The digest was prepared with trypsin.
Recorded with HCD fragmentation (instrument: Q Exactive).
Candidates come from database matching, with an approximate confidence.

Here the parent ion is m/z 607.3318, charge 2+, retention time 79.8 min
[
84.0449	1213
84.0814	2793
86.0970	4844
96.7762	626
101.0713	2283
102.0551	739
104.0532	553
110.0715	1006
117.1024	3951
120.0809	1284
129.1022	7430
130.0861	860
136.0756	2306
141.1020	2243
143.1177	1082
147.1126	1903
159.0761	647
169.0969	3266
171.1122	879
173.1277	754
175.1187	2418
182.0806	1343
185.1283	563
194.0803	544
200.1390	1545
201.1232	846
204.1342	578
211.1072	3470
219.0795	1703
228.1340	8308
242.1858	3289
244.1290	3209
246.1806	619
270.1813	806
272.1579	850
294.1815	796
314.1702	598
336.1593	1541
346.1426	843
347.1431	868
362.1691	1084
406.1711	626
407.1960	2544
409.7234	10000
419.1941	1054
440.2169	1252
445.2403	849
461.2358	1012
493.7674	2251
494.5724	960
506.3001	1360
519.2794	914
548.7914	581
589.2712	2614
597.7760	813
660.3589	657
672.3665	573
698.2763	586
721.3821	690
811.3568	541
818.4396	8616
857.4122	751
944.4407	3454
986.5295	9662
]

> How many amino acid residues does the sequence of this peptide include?
The peptide has 12 residues.

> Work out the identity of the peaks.
147.1126 y1 +K | 506.3001 y4 +PVY | 721.3821 y7 +GGT | 818.4396 y8 +P | 409.7234 y8^2+ | 445.2403 y9^2+ +A | 986.5295 y10 +P | 493.7674 y10^2+ | 228.1340 b2 +VQ | 129.1022 y1-H2O | 130.0861 y1-NH3 | 548.7914 y11-H2O^2+ | 211.1072 b2-NH3 | 200.1390 a2 | 141.1020 internal-PA-CO | 159.0761 internal-GT | 169.0969 internal-PA | 461.2358 internal-TPVY | 84.0449 immonium Q-NH3 | 84.0814 immonium K-NH3 | 101.0713 immonium Q | 136.0756 immonium Y

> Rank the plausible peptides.
  VQPAPGGTPVYK (almost certain, 99%)

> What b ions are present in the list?
b2.

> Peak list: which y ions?
y1, y4, y7, y8, y9 and y10.

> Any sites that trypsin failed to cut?
There are none.